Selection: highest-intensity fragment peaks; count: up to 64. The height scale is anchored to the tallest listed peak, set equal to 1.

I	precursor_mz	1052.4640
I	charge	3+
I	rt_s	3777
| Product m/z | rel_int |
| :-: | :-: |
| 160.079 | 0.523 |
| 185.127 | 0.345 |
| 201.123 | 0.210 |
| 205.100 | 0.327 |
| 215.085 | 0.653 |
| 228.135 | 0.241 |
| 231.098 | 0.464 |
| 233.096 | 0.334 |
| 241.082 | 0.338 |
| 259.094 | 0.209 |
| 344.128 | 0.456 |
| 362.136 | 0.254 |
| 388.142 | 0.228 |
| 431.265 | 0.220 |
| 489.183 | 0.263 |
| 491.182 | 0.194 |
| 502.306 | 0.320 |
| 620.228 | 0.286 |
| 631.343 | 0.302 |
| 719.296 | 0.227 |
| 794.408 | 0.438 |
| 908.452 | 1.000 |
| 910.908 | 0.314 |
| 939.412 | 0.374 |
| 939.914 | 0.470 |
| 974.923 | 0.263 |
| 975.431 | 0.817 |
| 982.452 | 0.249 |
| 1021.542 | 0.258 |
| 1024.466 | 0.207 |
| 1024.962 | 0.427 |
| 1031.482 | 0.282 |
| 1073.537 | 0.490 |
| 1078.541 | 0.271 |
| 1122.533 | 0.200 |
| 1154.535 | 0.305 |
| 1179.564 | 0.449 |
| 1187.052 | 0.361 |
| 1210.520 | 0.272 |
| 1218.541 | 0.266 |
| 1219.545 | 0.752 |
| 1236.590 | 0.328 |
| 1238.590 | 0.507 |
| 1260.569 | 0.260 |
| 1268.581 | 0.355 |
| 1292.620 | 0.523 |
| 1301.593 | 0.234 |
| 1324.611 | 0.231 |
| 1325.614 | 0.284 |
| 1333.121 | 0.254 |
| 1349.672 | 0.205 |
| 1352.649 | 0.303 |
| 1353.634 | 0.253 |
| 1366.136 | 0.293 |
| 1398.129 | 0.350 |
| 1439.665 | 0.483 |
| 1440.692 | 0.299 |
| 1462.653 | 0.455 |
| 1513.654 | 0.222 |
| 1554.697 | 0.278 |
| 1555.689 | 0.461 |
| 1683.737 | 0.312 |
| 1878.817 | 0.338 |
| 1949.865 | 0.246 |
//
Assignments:
908.452 y7
215.085 b2-H2O
1238.590 y10
1439.665 y12
939.914 y16 2+ M+1
231.098 int(TE)
1555.689 y13 M+1
344.128 b3-H2O
794.408 y6
1024.962 y18 2+ M+1
939.412 y16 2+
1268.581 y22 2+
185.127 y1
241.082 int(EE-H2O)
233.096 b2
1236.590 y22-CH4SO 2+
205.100 a2
502.306 y4
910.908 y15 2+
1683.737 y14
1154.535 y20 2+
1352.649 y11
631.343 y5
620.228 b5
1554.697 y13
1210.520 y21-NH3 2+
974.923 y17 2+
489.183 int(TEEE)
1260.569 b11-H2O
1021.542 y8
1333.121 y23 2+
362.136 b3
228.135 int(IN)
1324.611 y23-NH3 2+
719.296 b6
431.265 y3
259.094 int(EE)
1024.466 y18 2+
1122.533 y20-CH4SO 2+
491.182 b4
Candidates, best first:
  MTEEEVEM[+15.9949]LVAGHEDSNGC[+57.0215]INYEAFVR[+10.0083] (99%)
Error: +4.6 ppm
Matched intensity: 61%
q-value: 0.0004
Source protein: Myosin light polypeptide 6 (MYL6, P60660)
Residues: 120-146

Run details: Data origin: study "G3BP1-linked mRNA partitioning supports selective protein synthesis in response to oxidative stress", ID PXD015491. The sample was taken from Homo sapiens. Proteins were digested with trypsin. Instrument and fragmentation method: Orbitrap Fusion Lumos, HCD.